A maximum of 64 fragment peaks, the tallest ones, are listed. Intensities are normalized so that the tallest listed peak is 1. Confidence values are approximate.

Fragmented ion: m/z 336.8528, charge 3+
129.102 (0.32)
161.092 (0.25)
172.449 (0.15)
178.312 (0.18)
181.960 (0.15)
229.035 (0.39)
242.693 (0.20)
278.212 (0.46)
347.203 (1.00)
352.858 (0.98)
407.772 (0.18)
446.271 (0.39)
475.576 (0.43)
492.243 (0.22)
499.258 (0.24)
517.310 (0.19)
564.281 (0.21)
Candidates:
1. KYAEAVTRA	90%
Modifications: none | Elemental formula: C44H73N13O14 | Precursor mass error: -3.4 ppm | Matched intensity: 30% | Cleavages seen: 3 of 8 | Protein: Phosphoglycerate kinase 1 (PGK1, P00558) | Taxon: Homo sapiens
Marked peaks:
347.203 y3
446.271 y4
492.243 b4
517.310 y5

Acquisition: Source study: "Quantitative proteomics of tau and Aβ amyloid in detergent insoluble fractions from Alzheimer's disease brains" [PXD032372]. Sample organism: Homo sapiens. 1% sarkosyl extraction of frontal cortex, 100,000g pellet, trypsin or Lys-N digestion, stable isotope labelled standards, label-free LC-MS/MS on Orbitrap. Recorded for this sample: material: frontal cortex; clinical group: Alzheimer's disease. The digestion used Lys-N. Fragmentation: HCD; instrument: Orbitrap Eclipse.